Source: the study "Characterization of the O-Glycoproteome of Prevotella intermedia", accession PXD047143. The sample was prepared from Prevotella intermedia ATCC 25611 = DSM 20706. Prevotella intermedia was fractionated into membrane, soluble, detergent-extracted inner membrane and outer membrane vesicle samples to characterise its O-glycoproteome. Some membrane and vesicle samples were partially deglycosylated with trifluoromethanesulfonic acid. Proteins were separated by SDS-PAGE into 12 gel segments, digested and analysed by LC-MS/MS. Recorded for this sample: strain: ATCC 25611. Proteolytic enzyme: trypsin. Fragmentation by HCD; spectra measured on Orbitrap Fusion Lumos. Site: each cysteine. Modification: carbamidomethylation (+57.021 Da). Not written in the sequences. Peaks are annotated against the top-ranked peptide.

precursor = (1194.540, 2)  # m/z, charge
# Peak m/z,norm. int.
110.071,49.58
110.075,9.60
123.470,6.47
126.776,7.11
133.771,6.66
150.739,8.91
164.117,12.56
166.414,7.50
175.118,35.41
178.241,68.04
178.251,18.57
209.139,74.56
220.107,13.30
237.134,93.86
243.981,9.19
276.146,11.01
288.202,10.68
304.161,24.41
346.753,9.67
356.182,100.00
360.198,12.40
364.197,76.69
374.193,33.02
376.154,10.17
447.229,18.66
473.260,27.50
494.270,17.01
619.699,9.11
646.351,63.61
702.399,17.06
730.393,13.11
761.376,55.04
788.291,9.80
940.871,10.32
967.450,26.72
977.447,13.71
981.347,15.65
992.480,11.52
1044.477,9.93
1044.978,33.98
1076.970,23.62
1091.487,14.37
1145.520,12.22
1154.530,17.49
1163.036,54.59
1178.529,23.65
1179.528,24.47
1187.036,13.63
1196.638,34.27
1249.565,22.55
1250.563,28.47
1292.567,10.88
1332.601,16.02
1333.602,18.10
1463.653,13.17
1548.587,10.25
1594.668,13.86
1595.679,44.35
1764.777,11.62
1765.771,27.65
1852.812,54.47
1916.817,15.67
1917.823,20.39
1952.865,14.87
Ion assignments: imm H at 110.071, y1 at 175.118, a2 at 209.139, b2 at 237.134, y2 at 288.202, b3-H2O at 356.182, b3 at 374.193, b4 at 473.260, y5 at 646.351, a7 at 702.399, b7 at 730.393, y6 at 761.376, y8 at 977.447, b9 at 992.480, y9 at 1091.487, y10 at 1178.529, y10 M+1 at 1179.528, y11 at 1249.565, y11 M+1 at 1250.563, y12-CH4SO at 1332.601, y12-CH4SO M+1 at 1333.602, y14-CH4SO at 1594.668, y16-CH4SO at 1764.777
Leading candidate: HVHVSGLMMM[Oxidation]ASNTDDTEQIR
Probability: 0.80
Competing matches: HVHVSGLMM[Oxidation]MASNTDDTEQIR (prob. 0.10); HVHVSGLM[Oxidation]MMASNTDDTEQIR (prob. 0.05)